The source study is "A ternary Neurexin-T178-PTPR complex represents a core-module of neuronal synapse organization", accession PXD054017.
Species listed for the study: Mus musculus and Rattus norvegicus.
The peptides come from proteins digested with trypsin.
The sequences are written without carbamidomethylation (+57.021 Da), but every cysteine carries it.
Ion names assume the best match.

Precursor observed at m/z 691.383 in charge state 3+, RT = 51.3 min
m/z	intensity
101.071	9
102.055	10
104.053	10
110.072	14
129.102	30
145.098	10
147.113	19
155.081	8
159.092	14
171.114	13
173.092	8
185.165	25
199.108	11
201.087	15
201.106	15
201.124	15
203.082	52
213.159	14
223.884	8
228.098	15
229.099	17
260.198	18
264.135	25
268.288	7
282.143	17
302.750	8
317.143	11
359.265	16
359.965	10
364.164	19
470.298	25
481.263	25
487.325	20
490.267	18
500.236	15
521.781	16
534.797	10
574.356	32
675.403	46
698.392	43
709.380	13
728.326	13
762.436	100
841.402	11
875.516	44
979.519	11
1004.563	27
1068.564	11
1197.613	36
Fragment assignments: {"147.113": "y1", "260.198": "y2", "359.265": "y3", "487.325": "y5", "574.356": "y6", "675.403": "y7", "762.436": "y8", "875.516": "y9", "1004.563": "y10", "470.298": "b4", "698.392": "b6", "1068.564": "b10", "534.797": "b10++", "1197.613": "b11", "129.102": "y1-H2O", "979.519": "b9-H2O", "490.267": "b9-H2O++", "145.098": "int. TA-CO", "155.081": "int. TA-H2O", "171.114": "int. AV", "173.092": "int. TA", "185.165": "int. VL-CO", "199.108": "int. PT", "201.087": "int. AE", "201.106": "int. PM-CO", "201.124": "int. IS", "213.159": "int. VL", "229.099": "int. PM", "500.236": "int. PTTAE", "102.055": "Imm-E", "104.053": "Imm-M"}
Match: KVLEPMPTTAEISTSGAVLK
P(correct): 99%
Theoretical neutral mass: 2071.1235 Da
Backbone bonds with an ion: 11 of 19
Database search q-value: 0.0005
Protein match: Contactin-1 (Cntn1, Q63198)
Species: Rattus norvegicus
Measured neutral mass: 2071.127 Da